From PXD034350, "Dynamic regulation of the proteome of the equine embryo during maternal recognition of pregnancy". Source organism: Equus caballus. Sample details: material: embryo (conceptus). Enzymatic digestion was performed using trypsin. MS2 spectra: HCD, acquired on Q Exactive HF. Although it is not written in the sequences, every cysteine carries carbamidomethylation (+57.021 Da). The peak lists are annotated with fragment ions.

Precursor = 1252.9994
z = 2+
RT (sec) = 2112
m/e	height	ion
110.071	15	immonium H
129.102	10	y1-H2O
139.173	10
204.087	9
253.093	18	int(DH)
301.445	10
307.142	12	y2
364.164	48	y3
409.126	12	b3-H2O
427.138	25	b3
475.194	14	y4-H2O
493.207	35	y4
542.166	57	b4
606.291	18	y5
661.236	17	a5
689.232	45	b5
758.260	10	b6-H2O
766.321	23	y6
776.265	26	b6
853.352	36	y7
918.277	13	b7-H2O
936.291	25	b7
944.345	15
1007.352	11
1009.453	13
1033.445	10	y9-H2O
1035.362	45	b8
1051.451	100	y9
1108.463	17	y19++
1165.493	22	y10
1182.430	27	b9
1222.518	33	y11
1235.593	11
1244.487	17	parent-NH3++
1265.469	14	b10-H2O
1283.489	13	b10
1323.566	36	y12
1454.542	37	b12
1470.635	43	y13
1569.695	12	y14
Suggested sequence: [+43.0058]-MDHDFSCVFTGNPTSCIEGCK, 90%
Modifications: carbamylation on the N-terminus
Elemental formula: C102H153N29O37S4
Calculated monoisotopic mass: 2503.9865 Da
Explained intensity: 92%
Observed mass: 2503.984 Da
Order not shown by the fragments: M1-D2, P13-T14, C20-K21